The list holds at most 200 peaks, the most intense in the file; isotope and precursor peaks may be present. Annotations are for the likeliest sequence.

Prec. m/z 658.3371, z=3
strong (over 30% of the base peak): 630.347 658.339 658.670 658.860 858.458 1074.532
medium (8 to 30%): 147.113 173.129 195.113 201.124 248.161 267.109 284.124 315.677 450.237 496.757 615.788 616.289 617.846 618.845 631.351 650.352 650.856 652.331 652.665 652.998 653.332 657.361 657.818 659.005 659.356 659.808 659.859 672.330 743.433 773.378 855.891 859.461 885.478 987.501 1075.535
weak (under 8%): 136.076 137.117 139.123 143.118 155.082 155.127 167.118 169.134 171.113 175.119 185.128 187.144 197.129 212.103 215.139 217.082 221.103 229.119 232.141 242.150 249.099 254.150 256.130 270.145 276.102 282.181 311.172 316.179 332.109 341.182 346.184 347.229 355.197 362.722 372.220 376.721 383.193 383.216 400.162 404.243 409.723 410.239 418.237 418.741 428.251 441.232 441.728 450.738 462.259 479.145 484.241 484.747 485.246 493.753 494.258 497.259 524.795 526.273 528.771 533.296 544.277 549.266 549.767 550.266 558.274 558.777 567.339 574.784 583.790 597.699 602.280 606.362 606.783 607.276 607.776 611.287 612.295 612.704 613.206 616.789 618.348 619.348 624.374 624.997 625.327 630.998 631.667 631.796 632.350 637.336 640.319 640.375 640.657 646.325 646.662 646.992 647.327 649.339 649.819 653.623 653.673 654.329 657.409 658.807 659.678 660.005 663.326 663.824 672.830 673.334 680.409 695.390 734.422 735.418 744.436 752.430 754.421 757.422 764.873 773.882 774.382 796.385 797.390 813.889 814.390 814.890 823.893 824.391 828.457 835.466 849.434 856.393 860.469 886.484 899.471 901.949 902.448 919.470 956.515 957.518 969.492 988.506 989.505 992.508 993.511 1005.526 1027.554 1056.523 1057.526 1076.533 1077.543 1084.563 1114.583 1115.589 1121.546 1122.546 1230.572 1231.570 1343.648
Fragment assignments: y1+ +K = 147.113, y2+ +T = 248.161, y3+ +V = 347.229, y4+ +D = 462.259, y5+ +A = 533.296, y6+ +P = 630.347, y6++ = 315.677, y7+ +L = 743.433, y7++ = 372.220, y8+ +D = 858.458, y9+ +E = 987.501, y10+ +S = 1074.532, y11++ +M[+15.9949] = 611.287, y15++ = 773.378, y17++ +KE = 901.949, b1+ +[+42.0106]-K = 171.113, b3+ +KE = 428.251, b5+ +PV = 624.374, b7+ +GA = 752.430, b7++ = 376.721, b8+ +M[+15.9949] = 899.471, b8++ = 450.237, b9++ +S = 493.753, b10++ +E = 558.274, b11+ +D = 1230.572, b11++ = 615.788, b12+ +L = 1343.648, b12++ = 672.330, b15++ +PAD = 813.889, y9-H2O+ = 969.492, y10-H2O+ = 1056.523, y11-H2O++ = 602.280, b2-NH3+ = 282.181, b3-H2O+ = 410.239, b4-H2O++ = 254.150, b5-H2O+ = 606.362, b7-H2O+ = 734.422, b8-CH4SO+ = 835.466, b8-H2O++ = 441.232, b8-NH3++ = 441.728, b9-H2O++ = 484.747, b10-H2O++ = 549.266, b11-H2O++ = 606.783, b11-NH3++ = 607.276, b12-H2O++ = 663.326, a1+ = 143.118, prec-H2O+++ = 652.331, prec-NH3+++ = 652.665, prec+++ = 658.339, int. PV-CO = 169.134, int. VT-CO = 173.129, int. PV = 197.129, int. VT = 201.124, int. SE = 217.082, int. DL = 229.119, int. GAM[+15.9949] = 276.102, int. PAD = 284.124, int. SED = 332.109, int. KEP = 355.197, int. EPVG = 383.193, int. M[+15.9949]SED = 479.145, int. PADVT = 484.241, y6++ isotope = 316.179, b8++ isotope = 450.738, b9-H2O++ isotope = 485.246, b9++ isotope = 494.258, b10-H2O++ isotope = 549.767, b10-H2O++ 2nd isotope = 550.266, b10++ isotope = 558.777, b11-NH3++ isotope = 607.776, b11++ isotope = 616.289, b11++ 2nd isotope = 616.789, y6+ isotope = 631.351, y6+ 2nd isotope = 632.350, prec-NH3+++ isotope = 652.998, prec-NH3+++ 2nd isotope = 653.332, prec+++ isotope = 658.670, prec+++ 2nd isotope = 659.005, b12-H2O++ isotope = 663.824, b12++ isotope = 672.830, b12++ 2nd isotope = 673.334, y7+ isotope = 744.436, y15++ isotope = 773.882, y15++ 2nd isotope = 774.382, b15++ isotope = 814.390, b15++ 2nd isotope = 814.890, y8+ isotope = 859.461, y8+ 2nd isotope = 860.469, y17++ isotope = 902.448, y9+ isotope = 988.506, y9+ 2nd isotope = 989.505, y10-H2O+ isotope = 1057.526, y10+ isotope = 1075.535, y10+ 2nd isotope = 1076.533, y10+ 3rd isotope = 1077.543, b11+ isotope = 1231.570
Putative peptide: [+42.0106]-KKEPVGAM[+15.9949]SEDLPADVTK (fairly high)
Mods: acetylation on the N-terminus and oxidation on M8
Molecular formula: C84H141N21O31S
Theoretical neutral mass: 1971.9823 Da
Explained intensity: 61%
Bond coverage: 14 of 17
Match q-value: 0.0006
Order not shown by the fragments: K2-E3, P4-V5, G6-A7

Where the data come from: The sample under study is from Drosophila melanogaster. Conditions of this sample: strain: S2R+; material: cells; silac mix: Hakai knockdown (heavy) vs lacZ control knockdown (light), forward. Enzyme: trypsin. Tandem mass spectra were obtained on Q Exactive Plus by means of HCD fragmentation.